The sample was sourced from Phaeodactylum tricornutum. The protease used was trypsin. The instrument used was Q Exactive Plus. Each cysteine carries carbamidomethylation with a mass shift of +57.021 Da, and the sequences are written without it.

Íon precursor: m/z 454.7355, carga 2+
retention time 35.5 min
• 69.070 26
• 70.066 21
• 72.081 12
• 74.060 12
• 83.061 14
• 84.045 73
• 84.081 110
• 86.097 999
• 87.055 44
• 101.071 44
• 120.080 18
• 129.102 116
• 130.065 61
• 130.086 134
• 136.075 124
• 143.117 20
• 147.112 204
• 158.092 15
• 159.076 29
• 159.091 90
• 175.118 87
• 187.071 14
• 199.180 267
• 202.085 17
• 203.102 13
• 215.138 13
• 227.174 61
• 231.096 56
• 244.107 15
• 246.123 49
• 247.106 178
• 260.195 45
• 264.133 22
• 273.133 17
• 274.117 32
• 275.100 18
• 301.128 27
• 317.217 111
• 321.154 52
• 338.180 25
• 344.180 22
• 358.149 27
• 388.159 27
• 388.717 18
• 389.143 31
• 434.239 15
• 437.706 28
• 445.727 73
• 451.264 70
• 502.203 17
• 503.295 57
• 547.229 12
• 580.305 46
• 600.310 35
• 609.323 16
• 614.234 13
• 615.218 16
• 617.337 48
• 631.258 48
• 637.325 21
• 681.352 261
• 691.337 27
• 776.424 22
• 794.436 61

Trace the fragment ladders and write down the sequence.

Charge 2+ and m/z 454.7355 put the neutral mass of the precursor at 907.456 Da.

y ions, from the C-terminus, starting at water plus a proton (19.018):
y1 147.112: +128.094 = K
y2 260.195: +113.083 = L/I
y3 317.217: +57.022 = G
y4 503.295: +186.078 = W
y5 617.337: +114.042 = N
Final y -> MH+: 291.13 = a gap, perhaps Q + Y

Sequence with mass gaps: <gap 291.13>NWGLK. L is written for L/I.

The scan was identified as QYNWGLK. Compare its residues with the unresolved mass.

QY accounts for the 291.13 gap (calc. 291.122).
The whole peptide comes to 907.455 Da, against 907.456 measured.

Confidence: very high
Peak assignments:
86.097	immonium L/I
147.112	y1
130.086	y1-17
136.075	immonium Y
129.102	y1-18
317.217	y3
84.081	immonium K-17
159.091	immonium W
445.727	parent-18^2
84.045	immonium Q-17
503.295	y4
631.258	b5-18
617.337	y5
260.195	y2
87.055	immonium N
101.071	a1
600.310	y5-17
274.117	b2-18
389.143	b3-17
358.149	internal-NWG
388.159	b3-18
301.128	internal-NW
264.133	a2
275.100	b2-17
273.133	internal-NW-28
244.107	internal-WG
Probably co-isolated: ILTEIYR (2+, m/z 454.27): y1 175.118, b2 227.174, y2 338.180, y3 451.264, y4 580.305, y5 681.352, y6 794.436